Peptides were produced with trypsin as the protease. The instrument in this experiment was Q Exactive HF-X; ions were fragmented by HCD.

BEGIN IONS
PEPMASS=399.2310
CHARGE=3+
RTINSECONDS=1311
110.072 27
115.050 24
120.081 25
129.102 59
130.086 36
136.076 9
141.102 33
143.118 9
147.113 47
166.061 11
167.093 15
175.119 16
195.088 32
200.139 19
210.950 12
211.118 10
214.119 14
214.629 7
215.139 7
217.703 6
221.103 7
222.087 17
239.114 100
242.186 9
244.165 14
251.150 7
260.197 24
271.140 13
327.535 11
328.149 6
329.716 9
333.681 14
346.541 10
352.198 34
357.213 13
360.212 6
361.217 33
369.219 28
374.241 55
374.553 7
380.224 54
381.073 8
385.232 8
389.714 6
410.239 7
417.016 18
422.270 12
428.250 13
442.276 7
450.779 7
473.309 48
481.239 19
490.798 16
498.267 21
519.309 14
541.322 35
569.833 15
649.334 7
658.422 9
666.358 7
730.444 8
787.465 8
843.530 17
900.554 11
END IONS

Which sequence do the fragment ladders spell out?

Charge 3+ and m/z 399.2310 put the neutral mass of the precursor at 1194.671 Da.

The y series is read from the C-terminus and starts from water plus a proton (19.018):
y1 147.113: +128.095 = K
y2 260.197: +113.084 = L/I
y3 374.241: +114.044 = N
y4 473.309: +99.068 = V
Whole peptide (MH+) minus the last y ion: 722.37 = a gap that this step does not resolve

b ions: N-terminus first, starting mass one proton (1.007):
b2 239.114: +238.107 = a gap, perhaps H + T
b3 352.198: +113.084 = L/I
b4 481.239: +129.041 = E

Given the precursor mass, the b ion at 481.239 and the y ion at 473.309 break bonds that are 242.14 apart: a gap, perhaps E + L/I, or K + N

These steps get as far as <gap 238.107>LE<gap 242.14>VNLK, leaving the gaps open. Leu and Ile weigh the same, so both are written L.

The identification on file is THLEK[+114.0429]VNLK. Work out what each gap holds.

238.107 Da is TH, whose residues add up to 238.107.
242.14 Da is K[+114.0429], whose residues add up to 242.138.
Peptide mass: 1194.672 Da (calculated).

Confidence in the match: 0.99
Assignments:
- 110.07: imm H
- 129.10: y_1-H2O
- 130.09: y_1-NH3
- 147.11: y_1
- 211.12: a_2
- 221.10: b_2-H2O
- 239.11: b_2
- 242.19: y_2-H2O
- 260.20: y_2
- 352.20: b_3
- 357.21: y_3-NH3
- 374.24: y_3
- 473.31: y_4
- 481.24: b_4